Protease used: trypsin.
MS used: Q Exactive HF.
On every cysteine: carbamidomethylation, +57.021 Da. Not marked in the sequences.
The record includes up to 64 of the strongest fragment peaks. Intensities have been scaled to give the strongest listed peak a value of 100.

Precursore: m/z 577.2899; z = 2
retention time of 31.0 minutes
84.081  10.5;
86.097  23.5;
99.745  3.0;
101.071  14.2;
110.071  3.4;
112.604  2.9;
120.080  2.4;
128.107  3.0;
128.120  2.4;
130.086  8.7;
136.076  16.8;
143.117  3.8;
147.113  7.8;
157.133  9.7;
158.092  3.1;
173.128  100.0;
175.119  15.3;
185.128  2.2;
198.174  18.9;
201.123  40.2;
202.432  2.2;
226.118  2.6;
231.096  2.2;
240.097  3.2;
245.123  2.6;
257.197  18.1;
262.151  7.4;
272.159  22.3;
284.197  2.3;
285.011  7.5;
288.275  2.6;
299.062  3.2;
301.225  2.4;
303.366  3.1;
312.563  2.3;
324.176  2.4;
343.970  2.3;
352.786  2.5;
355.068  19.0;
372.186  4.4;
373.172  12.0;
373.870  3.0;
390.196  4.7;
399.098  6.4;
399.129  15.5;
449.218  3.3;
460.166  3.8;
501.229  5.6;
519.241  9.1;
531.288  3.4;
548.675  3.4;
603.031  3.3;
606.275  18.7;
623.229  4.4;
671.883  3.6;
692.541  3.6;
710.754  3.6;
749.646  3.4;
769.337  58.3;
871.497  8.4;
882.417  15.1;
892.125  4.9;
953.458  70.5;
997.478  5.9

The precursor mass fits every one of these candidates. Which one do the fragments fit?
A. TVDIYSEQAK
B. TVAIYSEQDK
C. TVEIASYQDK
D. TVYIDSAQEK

(B)
The number of matched b and y ions is 3 for A, 9 for B, 4 for C and 3 for D.

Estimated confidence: confident
Assigned peaks: 84.081 (K-NH3 immonium) | 86.097 (L/I immonium) | 101.071 (Q immonium) | 130.086 (y1-NH3) | 136.076 (Y immonium) | 147.113 (y1) | 157.133 (AI-CO internal) | 173.128 (a2) | 185.128 (AI internal) | 201.123 (b2) | 272.159 (b3) | 284.197 (VAI internal) | 372.186 (y3-H2O) | 373.172 (y3-NH3) | 390.196 (y3) | 460.166 (SEQD internal) | 501.229 (y4-H2O) | 519.241 (y4) | 606.275 (y5) | 769.337 (y6) | 882.417 (y7) | 953.458 (y8)